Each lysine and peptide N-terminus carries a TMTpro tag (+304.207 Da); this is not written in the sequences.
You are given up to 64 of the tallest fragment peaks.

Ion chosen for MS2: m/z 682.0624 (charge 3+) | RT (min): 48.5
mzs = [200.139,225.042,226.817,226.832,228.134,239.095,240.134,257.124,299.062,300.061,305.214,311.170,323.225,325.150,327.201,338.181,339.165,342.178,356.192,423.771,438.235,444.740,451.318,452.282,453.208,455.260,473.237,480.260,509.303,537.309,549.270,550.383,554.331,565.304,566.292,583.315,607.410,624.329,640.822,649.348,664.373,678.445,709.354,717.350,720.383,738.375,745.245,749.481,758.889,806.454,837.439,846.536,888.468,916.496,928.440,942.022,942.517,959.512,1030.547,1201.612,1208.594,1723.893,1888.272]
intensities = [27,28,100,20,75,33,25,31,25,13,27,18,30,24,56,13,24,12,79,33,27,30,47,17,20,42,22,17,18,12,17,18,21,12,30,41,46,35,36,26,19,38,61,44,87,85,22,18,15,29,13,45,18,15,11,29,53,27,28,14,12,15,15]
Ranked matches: unassigned
Neutral mass: 2043.165 Da

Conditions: Proteolysis was carried out with trypsin. Mass spectrometer: Orbitrap Fusion Lumos.